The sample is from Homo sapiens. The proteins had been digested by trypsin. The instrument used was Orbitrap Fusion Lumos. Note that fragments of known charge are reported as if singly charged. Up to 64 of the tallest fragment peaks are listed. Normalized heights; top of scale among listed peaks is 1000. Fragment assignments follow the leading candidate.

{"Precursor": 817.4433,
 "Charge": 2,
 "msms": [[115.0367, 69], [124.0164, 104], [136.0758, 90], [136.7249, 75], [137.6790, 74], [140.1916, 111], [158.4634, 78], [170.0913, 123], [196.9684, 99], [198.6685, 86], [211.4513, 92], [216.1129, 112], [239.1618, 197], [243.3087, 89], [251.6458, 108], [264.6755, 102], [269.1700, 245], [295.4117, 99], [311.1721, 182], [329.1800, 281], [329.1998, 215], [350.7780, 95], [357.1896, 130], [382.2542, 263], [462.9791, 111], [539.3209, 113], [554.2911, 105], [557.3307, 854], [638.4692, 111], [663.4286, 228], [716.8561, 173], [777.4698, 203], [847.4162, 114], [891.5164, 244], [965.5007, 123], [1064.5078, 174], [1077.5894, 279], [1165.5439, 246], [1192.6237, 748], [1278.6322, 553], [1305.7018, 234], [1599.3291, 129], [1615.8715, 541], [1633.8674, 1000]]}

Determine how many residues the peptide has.
A total of 14 residues.

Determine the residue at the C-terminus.
That is lysine (K).

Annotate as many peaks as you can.
y2 +NK[+8.0142] = 269.1700 | y3 +I = 382.2542 | y6 +PAI = 663.4286 | y7 +N = 777.4698 | y8 +N = 891.5164 | y9 +W = 1077.5894 | y10 +D = 1192.6237 | y11 +I = 1305.7018 | b3 +QSL = 329.1800 | b3-H2O = 311.1721

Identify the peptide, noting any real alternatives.
- QSLIDWNNPAIINK[+8.0142] - 99%